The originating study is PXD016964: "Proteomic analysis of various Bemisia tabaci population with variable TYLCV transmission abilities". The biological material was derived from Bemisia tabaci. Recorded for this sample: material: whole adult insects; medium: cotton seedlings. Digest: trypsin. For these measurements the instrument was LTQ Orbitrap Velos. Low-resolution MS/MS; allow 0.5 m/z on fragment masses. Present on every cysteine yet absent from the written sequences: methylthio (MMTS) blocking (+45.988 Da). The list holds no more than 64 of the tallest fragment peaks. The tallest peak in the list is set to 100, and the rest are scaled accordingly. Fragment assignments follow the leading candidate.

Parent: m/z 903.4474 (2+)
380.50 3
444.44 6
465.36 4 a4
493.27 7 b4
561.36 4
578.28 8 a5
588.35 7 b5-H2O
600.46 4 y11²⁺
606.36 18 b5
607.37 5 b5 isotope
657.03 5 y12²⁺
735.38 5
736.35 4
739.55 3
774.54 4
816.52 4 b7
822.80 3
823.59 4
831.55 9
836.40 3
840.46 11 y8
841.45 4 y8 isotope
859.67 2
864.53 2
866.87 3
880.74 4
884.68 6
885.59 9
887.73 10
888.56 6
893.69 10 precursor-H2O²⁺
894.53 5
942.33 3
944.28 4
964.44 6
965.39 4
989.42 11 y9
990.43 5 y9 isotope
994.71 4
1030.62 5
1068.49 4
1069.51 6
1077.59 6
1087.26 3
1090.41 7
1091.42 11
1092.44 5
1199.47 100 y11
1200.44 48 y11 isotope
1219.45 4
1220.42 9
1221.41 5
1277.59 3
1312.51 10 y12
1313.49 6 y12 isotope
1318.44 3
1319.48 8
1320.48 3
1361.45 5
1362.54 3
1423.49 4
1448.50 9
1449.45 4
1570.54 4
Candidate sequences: {"YTDILPICPEGLPATR picked at isotope +1": "very low, 35%", "something unlisted": "moderate, 65%"}
Observed mass: 1804.880 Da (M+1 peak)